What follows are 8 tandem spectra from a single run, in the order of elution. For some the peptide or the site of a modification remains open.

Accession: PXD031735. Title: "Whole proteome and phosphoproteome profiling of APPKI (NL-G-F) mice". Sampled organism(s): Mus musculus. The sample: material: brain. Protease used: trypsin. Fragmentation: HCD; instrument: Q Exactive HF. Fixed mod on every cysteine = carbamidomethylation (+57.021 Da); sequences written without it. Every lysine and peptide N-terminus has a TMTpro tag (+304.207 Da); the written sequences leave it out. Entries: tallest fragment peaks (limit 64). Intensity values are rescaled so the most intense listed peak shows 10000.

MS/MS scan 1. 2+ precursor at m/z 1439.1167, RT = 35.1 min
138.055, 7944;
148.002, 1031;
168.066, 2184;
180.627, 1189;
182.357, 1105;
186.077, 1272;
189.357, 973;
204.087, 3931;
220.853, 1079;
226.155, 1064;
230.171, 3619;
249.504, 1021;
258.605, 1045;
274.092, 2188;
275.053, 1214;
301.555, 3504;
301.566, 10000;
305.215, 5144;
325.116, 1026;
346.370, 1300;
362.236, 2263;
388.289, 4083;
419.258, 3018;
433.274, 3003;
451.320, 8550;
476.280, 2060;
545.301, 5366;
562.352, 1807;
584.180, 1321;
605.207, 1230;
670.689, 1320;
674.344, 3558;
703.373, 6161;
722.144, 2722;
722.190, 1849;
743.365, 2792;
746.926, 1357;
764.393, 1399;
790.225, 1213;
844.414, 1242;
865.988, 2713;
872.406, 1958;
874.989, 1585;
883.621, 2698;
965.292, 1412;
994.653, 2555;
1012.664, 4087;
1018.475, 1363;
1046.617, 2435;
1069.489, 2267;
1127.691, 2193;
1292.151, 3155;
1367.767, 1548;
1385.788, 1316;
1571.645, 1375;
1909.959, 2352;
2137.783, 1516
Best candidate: GGGS[+79.9663]ES[+79.9663]EQS[+79.9663]EEEDEKK
Confidence in the match: fairly high, 95%
Alternatives: none
Mods: phosphorylation on S4, phosphorylation on S6 and phosphorylation on S9
Precursor error: -1.3 ppm
Intensity explained: 31%
Observed mass: 2876.219 Da
Residues whose order the peaks leave open: S4-E10
Fragment ions:
mz,ion
305.215,intact tag
362.236,b1
419.258,b2
451.320,y1
476.280,b3
545.301,b4-H3PO4
674.344,b5-H3PO4
883.621,y2
994.653,y3-H2O
1012.664,y3
1127.691,y4
1367.767,y6-H2O
1385.788,y6

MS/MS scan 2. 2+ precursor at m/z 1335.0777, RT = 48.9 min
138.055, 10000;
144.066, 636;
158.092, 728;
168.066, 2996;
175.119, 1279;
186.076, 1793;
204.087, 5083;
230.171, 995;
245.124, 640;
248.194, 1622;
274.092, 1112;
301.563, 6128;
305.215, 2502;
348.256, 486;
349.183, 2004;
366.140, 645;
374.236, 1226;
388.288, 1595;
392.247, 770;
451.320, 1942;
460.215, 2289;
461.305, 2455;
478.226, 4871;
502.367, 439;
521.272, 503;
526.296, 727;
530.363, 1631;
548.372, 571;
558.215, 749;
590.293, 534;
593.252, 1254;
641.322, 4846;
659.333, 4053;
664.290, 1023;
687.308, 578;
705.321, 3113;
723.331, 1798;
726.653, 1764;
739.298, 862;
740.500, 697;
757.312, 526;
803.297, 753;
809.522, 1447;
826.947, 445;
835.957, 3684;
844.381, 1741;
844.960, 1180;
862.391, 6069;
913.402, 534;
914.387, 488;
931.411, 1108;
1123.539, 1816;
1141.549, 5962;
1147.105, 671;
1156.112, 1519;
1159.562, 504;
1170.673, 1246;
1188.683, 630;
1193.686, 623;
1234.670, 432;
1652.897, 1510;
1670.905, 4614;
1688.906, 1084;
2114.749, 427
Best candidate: S[+79.9663]M[+15.9949]S[+79.9663]DPKPLS[+79.9663]PTADESSR
Confidence in the match: high, 98%
Alternatives: none
Mods: phosphorylation on S1, oxidation on M2, phosphorylation on S3 and phosphorylation on S9
Precursor error: +0.7 ppm
Intensity explained: 35%
Observed mass: 2668.141 Da
Residues whose order the peaks leave open: S1-S9, P10-T11
Fragment ions:
mz,ion
158.092,y1-NH3
175.119,y1
245.124,y2-NH3
305.215,intact tag
349.183,y3
460.215,y4-H2O
478.226,y4
521.272,b2-H3PO4
593.252,y5
664.290,y6
740.500,int. PKPL
803.297,b4-H3PO4
835.957,y13-H3PO4++
844.381,y8-H2O
862.391,y8
931.411,y9-H3PO4
1141.549,y11-H3PO4
1670.905,y13-H3PO4

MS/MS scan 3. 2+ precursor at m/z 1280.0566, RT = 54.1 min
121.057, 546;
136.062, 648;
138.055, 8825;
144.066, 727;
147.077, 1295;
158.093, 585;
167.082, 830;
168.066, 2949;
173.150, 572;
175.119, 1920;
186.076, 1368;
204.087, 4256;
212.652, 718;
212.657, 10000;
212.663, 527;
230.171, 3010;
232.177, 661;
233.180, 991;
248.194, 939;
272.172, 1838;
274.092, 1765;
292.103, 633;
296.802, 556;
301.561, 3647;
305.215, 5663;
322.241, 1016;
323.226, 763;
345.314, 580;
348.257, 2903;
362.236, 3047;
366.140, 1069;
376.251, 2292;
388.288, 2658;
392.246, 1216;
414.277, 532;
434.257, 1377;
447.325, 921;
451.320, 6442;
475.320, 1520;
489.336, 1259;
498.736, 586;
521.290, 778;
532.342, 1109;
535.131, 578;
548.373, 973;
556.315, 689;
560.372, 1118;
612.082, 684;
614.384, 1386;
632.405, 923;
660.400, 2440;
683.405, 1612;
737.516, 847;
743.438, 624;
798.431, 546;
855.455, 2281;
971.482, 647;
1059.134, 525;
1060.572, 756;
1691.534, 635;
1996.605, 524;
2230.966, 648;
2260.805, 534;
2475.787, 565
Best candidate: GLGQM[+15.9949]T[+79.9663]TNADTDGDS[+79.9663]YK picked at isotope +1
Confidence in the match: low, 40%
Alternatives: GLGQM[+15.9949]TTNADT[+79.9663]DGDS[+79.9663]YK picked at isotope +1 (very low, 20%); GLGQM[+15.9949]TT[+79.9663]NADTDGDS[+79.9663]YK picked at isotope +1 (very low, 20%); another sequence or form (very low, 20%)
The fragments leave the site open.
Observed mass: 2558.099 Da (M+1 peak)
Fragment ions (top candidate):
mz,ion
305.215,intact tag
362.236,b1
447.325,a2
451.320,y1
475.320,b2
532.342,b3
614.384,y2
632.405,a4
660.400,b4
683.405,y3-H3PO4
743.438,b5-CH4SO
798.431,y4-H3PO4
855.455,y5-H3PO4

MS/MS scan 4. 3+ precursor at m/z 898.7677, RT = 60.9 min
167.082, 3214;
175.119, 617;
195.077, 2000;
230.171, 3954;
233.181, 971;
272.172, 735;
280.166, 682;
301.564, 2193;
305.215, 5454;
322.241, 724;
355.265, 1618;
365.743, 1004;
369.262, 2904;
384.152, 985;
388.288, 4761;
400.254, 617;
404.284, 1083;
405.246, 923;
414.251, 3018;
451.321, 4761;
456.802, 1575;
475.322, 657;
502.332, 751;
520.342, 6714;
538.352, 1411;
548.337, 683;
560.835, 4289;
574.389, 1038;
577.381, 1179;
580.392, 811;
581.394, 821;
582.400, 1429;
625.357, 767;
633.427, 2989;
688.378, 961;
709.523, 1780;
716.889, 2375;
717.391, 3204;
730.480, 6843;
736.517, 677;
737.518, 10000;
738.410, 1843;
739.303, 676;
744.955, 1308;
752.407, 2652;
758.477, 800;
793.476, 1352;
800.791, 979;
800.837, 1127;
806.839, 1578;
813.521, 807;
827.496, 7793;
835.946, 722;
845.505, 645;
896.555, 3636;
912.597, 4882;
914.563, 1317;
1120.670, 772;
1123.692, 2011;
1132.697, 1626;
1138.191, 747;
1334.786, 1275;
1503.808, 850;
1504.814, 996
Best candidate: no reliable match
Observed mass: 2693.281 Da

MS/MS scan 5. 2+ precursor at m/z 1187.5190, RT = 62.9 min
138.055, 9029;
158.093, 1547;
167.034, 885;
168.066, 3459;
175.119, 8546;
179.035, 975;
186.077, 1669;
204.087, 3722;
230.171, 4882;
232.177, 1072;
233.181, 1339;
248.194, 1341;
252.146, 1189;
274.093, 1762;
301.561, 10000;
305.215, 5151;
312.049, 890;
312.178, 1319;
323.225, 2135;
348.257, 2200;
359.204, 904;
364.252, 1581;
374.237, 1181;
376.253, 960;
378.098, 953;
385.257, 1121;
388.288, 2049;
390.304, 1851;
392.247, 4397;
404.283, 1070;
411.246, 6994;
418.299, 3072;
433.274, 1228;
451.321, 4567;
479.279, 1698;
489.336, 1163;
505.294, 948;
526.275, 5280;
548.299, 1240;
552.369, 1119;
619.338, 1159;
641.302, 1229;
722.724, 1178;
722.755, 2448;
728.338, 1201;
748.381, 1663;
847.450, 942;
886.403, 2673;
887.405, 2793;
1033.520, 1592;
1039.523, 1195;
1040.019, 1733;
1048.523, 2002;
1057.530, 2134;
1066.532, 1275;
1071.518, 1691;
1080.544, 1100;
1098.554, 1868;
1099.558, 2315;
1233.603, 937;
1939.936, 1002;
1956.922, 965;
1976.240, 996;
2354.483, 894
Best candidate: SSS[+79.9663]M[+15.9949]S[+79.9663]SIDLVSASDDVHR picked at isotope +1
Confidence in the match: low, 40%
Alternatives: SSS[+79.9663]M[+15.9949]SS[+79.9663]IDLVSASDDVHR picked at isotope +1 (low, 40%); SSSM[+15.9949]S[+79.9663]S[+79.9663]IDLVSASDDVHR picked at isotope +1 (very low, 10%)
The fragments leave the site open.
Observed mass: 2373.023 Da (M+1 peak)
Fragment ions (top candidate):
mz,ion
158.093,y1-NH3
175.119,y1
305.215,intact tag
312.178,y2
364.252,a1
392.247,b1
411.246,y3
479.279,b2
526.275,y4
548.299,b3-H3PO4
641.302,y5
728.338,y6
886.403,y8
887.405,y8 M+1
1080.544,y10-H2O
1098.554,y10
1099.558,y10 M+1

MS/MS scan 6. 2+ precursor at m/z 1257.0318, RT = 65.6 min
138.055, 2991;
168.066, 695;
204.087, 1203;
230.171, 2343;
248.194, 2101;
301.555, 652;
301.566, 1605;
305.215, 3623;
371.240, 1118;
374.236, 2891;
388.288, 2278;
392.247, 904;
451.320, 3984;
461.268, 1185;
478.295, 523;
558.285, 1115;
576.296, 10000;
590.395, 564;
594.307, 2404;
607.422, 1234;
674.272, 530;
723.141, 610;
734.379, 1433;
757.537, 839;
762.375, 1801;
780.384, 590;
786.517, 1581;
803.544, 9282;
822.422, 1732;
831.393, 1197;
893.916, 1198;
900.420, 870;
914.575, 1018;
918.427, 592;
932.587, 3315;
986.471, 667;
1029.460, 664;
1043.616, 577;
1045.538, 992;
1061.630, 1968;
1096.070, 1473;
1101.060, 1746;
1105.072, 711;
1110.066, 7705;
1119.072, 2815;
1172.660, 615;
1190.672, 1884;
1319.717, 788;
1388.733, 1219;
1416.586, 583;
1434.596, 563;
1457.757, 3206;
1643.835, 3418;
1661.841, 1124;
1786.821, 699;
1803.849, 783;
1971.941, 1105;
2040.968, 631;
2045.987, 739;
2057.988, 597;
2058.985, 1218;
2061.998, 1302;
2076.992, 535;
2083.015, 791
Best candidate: SS[+79.9663]DWS[+79.9663]S[+79.9663]EEEEPVRK
Confidence in the match: fairly high, 85%
Alternatives: S[+79.9663]SDWS[+79.9663]S[+79.9663]EEEEPVRK (very low, 10%)
The fragments leave the site open.
Mods: phosphorylation on S2, phosphorylation on S5 and phosphorylation on S6
Precursor error: +1.3 ppm
Intensity explained: 41%
Observed mass: 2512.049 Da
Residues whose order the peaks leave open: S2-D3, W4-S6, P11-V12
Fragment ions (top candidate):
mz,ion
305.215,intact tag
392.247,b1
451.320,y1
461.268,b2-H3PO4
576.296,b3-H3PO4
590.395,y2-NH3
607.422,y2
674.272,b3
762.375,b4-H3PO4
786.517,y4-NH3
803.544,y4
914.575,y5-H2O
932.587,y5
1043.616,y6-H2O
1061.630,y6
1172.660,y7-H2O
1190.672,y7
1319.717,y8
1388.733,y9-H3PO4

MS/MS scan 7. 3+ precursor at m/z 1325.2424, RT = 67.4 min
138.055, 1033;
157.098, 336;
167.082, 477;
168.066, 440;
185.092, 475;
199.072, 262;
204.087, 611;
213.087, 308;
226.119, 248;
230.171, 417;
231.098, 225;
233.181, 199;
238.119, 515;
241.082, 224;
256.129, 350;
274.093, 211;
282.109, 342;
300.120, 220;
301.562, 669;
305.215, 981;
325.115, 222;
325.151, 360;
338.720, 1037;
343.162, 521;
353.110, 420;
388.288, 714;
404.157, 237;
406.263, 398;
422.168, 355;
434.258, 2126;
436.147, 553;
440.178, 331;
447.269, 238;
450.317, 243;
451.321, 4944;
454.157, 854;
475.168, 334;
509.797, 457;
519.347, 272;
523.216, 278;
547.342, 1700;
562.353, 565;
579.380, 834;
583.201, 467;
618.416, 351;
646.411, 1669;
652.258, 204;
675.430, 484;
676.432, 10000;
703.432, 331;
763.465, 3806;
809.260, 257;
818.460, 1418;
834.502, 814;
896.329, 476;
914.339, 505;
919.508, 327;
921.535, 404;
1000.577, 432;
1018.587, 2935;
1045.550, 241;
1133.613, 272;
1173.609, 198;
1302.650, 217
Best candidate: ELVGDTGS[+79.9663]QEGDNEQPSGSET[+79.9663]EEDPSASPQK picked at isotope +1
Confidence in the match: very low, 25%
Alternatives: ELVGDTGS[+79.9663]QEGDNEQPSGS[+79.9663]ETEEDPSASPQK picked at isotope +1 (very low, 25%); ELVGDTGS[+79.9663]QEGDNEQPS[+79.9663]GSETEEDPSASPQK picked at isotope +1 (very low, 25%); another sequence or form (very low, 25%)
The fragments leave the site open.
Observed mass: 3972.705 Da (M+1 peak)
Fragment ions (top candidate):
mz,ion
157.098,int. VG
167.082,int. PS-H2O
185.092,int. PS
213.087,int. DP
226.119,int. QP
238.119,int. PSA-H2O
256.129,int. PSA
282.109,int. DPS-H2O
300.120,int. DPS
305.215,intact tag
338.720,y3++
343.162,int. PSAS
406.263,a1
434.258,b1
451.321,y1
509.797,y7++
519.347,a2
547.342,b2
562.353,y2-NH3
579.380,y2
618.416,a3
646.411,b3
676.432,y3
703.432,b4
763.465,y4
818.460,b5
834.502,y5
919.508,b6
921.535,y6
1000.577,y7-H2O
1018.587,y7
1045.550,b8-H3PO4
1133.613,y8
1173.609,b9-H3PO4
1302.650,b10-H3PO4

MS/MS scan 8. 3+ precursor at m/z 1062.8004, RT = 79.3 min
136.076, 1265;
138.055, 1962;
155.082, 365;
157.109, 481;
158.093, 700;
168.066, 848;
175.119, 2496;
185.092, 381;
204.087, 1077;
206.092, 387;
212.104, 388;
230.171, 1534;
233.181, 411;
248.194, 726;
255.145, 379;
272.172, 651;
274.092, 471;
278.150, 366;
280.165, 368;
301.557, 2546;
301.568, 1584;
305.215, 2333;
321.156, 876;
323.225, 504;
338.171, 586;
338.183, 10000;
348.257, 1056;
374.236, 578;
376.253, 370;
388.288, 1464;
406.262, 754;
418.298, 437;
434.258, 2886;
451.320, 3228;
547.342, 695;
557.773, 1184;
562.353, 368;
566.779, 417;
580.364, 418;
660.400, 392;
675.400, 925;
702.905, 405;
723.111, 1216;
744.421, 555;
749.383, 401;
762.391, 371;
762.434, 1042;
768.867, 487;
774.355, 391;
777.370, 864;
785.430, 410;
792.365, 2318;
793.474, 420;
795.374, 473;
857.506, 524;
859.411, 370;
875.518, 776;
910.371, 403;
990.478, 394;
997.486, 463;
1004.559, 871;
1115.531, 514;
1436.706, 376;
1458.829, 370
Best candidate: EIQSLETSEDQLS[+79.9663]EPRS[+79.9663]PANGDYR picked at isotope +1
Confidence in the match: low, 40%
Alternatives: EIQSLET[+79.9663]S[+79.9663]EDQLSEPRSPANGDYR picked at isotope +1 (very low, 15%); EIQSLET[+79.9663]S[+79.9663]EDQ[+0.9840]LSEPRSPANGDYR (very low, 10%); EIQSLETS[+79.9663]EDQLSEPRS[+79.9663]PANGDYR picked at isotope +1 (very low, 5%); another sequence or form (very low, 30%)
Observed mass: 3185.379 Da (M+1 peak)
Fragment ions (top candidate):
mz,ion
136.076,immonium Y
157.109,y1-H2O
158.093,y1-NH3
175.119,y1
305.215,intact tag
321.156,y2-NH3
338.183,y2
406.262,a1
434.258,b1
547.342,b2
557.773,y10-H3PO4++
675.400,b3
744.421,b4-H2O
762.434,b4
774.355,y7-H2O
792.365,y7
857.506,b5-H2O
875.518,b5
1004.559,b6
1436.706,b10